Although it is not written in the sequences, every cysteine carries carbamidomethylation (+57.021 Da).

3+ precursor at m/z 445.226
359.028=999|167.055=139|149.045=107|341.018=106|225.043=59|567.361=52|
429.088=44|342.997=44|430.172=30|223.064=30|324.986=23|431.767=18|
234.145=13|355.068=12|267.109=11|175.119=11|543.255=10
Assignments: 234.145 -> y2, 267.109 -> b2, 430.172 -> b3, 543.255 -> b4
Interpretation: EHYLLEDSLSK 0.90
Elemental formula: C59H92N14O21
Calculated mass: 1332.6561 Da
From protein: Non-muscle myosin heavy chain II (nmy-2, Q22869)
Residues: 308-318
Taxon: Caenorhabditis elegans
Neutral mass: 1332.656 Da

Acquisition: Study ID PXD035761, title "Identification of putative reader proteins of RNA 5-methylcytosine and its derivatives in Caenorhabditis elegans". The sample originates from Caenorhabditis elegans. Experimental condition: material: whole worm lysate, RNA bait pulldown; time: gravid adult; medium: NGM plates with E. coli HB101. The proteins underwent trypsin digestion. MS/MS acquired on Q Exactive. Fragments with a clear isotope pattern were recalculated as singly charged ions.